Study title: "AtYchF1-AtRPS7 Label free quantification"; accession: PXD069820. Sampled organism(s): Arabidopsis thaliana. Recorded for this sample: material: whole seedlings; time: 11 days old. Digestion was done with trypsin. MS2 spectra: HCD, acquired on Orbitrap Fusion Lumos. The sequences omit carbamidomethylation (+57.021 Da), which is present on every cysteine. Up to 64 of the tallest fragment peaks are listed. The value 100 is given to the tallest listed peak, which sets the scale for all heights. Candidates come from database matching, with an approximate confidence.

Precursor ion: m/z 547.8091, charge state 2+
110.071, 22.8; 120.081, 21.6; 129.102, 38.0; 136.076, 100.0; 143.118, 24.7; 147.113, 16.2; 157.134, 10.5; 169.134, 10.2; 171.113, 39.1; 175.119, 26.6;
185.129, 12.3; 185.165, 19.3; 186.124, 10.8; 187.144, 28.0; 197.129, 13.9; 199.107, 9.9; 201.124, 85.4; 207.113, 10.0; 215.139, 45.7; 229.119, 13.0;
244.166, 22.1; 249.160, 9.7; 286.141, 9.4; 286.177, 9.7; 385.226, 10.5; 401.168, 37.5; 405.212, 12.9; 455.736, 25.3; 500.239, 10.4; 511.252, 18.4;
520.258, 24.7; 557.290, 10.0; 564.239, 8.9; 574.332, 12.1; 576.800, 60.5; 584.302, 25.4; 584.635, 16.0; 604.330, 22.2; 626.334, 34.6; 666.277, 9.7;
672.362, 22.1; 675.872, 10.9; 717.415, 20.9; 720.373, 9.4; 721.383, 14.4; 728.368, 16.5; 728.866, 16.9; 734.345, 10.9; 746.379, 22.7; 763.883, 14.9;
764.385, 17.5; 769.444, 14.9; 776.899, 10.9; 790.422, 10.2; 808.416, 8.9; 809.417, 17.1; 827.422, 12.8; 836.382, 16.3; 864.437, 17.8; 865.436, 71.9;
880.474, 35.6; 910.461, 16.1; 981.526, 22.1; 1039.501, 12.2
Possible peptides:
  ITYLESAVAK (prob. 99%)
PTMs: none | Elemental formula: C50H83N11O16 | Calculated mass: 1093.6019 Da | Bonds covered: 5 of 9 | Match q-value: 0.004 | Precursor neutral mass: 1093.604 Da | Cleavage: one end was not made by the enzyme | Order not fixed by the main ion series: E5-A9
Assigned peaks: 129.10 y1-H2O, 136.08 immonium Y, 147.11 y1, 187.14 a2, 197.13 b2-H2O, 201.12 y2-NH3, 215.14 b2, 604.33 y6, 717.42 y7, 880.47 y8, 981.53 y9